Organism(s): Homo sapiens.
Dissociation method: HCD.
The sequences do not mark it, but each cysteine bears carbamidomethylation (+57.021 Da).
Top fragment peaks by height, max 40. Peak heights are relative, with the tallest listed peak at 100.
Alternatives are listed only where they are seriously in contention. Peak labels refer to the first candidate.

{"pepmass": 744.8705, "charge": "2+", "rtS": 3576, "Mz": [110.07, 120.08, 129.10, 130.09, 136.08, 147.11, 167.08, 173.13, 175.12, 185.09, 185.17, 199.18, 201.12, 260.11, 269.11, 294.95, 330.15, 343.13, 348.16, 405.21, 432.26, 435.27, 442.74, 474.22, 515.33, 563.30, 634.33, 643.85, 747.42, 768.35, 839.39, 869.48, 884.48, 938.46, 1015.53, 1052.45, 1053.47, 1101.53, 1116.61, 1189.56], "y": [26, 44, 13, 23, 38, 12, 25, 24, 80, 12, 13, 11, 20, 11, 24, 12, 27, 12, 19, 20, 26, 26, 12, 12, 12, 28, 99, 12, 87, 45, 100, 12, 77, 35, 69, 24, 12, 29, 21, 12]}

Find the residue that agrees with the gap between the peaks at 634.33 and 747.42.
The difference is 113.09, which corresponds to leucine or isoleucine (L/I), residue mass 113.08.

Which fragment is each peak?
175.12: y1, 432.26: y4, 563.30: y5, 634.33: y6, 747.42: y7, 884.48: y8, 442.74: y8++, 1015.53: y9, 643.85: y12++, 474.22: b5, 343.13: b4-H2O, 173.13: internal SL-CO, 201.12: internal SL, 260.11: internal AMG, 269.11: internal MH, 110.07: H immonium

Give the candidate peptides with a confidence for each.
SDTGIMHLAMGSLR
Est. probability: 0.99

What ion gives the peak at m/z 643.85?
m/z 643.85: y12++, the last 12 residues (TGIMHLAMGSLR), charge 2+.

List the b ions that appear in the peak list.
b5.

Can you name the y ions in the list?
y1, y4, y5, y6, y7, y8, y9 and y12.

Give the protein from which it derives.
F-box/LRR-repeat protein 14 (FBXL14, Q8N1E6), residues 267 to 280.